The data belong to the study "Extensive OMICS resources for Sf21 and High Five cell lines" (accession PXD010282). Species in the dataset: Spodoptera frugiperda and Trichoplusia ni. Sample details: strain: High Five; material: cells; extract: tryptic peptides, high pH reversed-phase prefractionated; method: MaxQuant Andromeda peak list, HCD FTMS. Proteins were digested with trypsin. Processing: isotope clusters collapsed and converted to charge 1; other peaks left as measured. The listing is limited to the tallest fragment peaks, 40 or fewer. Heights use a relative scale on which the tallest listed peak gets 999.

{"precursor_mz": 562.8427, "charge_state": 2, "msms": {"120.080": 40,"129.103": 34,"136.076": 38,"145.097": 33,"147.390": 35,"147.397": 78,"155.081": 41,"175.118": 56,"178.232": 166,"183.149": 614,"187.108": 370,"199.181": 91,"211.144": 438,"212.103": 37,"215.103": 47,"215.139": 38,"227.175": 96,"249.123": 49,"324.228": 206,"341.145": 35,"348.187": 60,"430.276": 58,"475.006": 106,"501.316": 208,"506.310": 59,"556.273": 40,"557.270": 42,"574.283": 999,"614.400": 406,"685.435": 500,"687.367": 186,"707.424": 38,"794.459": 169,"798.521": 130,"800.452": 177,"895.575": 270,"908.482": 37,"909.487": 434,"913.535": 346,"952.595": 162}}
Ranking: {"ATGPLALAALAR": "99%"}
Modifications: none | Molecular formula: C50H89N15O14 | Backbone bonds with an ion: 8 of 11 | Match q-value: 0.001 | Protein: E3 ubiquitin-protein ligase listerin (LOC113501417, A0A7E5WD43) | Taxon: Trichoplusia ni | Order not fixed by the main ion series: A1-T2, A9-A11
Labelled peaks: y1 at 175.118, y4 at 430.276, y5 at 501.316, y6 at 614.400, y7 at 685.435, y8 at 798.521, y9 at 895.575, y10 at 952.595, b2-H2O at 155.081, b3-H2O at 212.103, a2 at 145.097